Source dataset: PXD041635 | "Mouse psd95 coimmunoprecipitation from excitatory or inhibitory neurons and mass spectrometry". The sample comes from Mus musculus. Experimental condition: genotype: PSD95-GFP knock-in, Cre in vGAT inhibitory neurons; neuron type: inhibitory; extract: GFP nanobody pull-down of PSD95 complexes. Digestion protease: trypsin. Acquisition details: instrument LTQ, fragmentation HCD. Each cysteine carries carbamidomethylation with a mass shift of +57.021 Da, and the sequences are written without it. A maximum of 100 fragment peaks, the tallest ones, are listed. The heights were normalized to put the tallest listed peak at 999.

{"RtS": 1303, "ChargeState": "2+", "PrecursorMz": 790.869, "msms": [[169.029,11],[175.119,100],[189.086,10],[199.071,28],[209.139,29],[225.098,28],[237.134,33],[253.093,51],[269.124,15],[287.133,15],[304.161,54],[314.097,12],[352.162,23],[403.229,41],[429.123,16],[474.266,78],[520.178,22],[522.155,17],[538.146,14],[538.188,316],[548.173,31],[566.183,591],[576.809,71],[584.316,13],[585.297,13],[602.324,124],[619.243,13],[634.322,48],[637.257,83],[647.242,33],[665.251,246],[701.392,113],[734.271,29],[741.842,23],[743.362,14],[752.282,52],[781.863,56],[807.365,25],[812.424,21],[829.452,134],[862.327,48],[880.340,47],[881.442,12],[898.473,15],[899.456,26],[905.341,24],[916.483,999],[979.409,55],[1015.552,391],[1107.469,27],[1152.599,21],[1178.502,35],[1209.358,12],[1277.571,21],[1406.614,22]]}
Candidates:
* TN(-nh3)DDHVSQVQAVER, probability 0.75
* something else, probability 0.25
Neutral mass: 1579.723 Da
Fragment matches: {"175.119": "y1", "199.071": "b2", "209.139": "int(HV-CO)", "225.098": "int(DH-CO)", "237.134": "int(HV)", "253.093": "int(DH)", "287.133": "y2-NH3", "304.161": "y2", "314.097": "b3", "352.162": "int(DHV)", "403.229": "y3", "429.123": "b4", "474.266": "y4", "538.188": "a5", "548.173": "b5-H2O", "566.183": "b5", "576.809": "y10++", "584.316": "y5-H2O", "585.297": "y5-NH3", "602.324": "y5", "634.322": "y11++", "637.257": "a6", "647.242": "b6-H2O", "665.251": "b6", "701.392": "y6", "734.271": "b7-H2O", "752.282": "b7", "781.863": "p-H2O++", "812.424": "y7-NH3", "829.452": "y7", "862.327": "b8-H2O", "880.340": "b8", "898.473": "y8-H2O", "899.456": "y8-NH3", "916.483": "y8", "979.409": "b9", "1015.552": "y9", "1107.469": "b10", "1152.599": "y10", "1178.502": "b11", "1277.571": "b12", "1406.614": "b13"}